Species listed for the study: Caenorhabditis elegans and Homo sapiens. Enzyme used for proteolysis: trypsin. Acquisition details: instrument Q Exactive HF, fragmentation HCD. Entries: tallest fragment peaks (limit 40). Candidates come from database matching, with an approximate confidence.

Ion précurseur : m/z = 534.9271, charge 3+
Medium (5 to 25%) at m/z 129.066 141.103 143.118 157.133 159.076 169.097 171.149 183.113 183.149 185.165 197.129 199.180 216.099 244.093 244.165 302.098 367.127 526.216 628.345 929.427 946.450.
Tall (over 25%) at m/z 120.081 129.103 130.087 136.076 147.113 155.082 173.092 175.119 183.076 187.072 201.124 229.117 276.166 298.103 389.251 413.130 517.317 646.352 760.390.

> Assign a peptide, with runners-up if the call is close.
EADDLLDANEQLTR, 99%

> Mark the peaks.
* 175.119 = y1
* 389.251 = y3
* 201.124 = int(DL-CO)
* 413.130 = b4-H2O
* 276.166 = y2
* 517.317 = y4
* 646.352 = y5
* 229.117 = int(DL)
* 173.092 = a2
* 298.103 = b3-H2O
* 183.076 = b2-H2O
* 760.390 = y6
* 187.072 = int(AD)
* 244.093 = int(NE)
* 159.076 = int(AD-CO)
* 216.099 = int(NE-CO)
* 526.216 = b5-H2O
* 628.345 = y5-H2O
* 929.427 = y8-NH3
* 946.450 = y8
* 302.098 = int(ADD)

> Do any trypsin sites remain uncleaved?
Missed cleavages: none.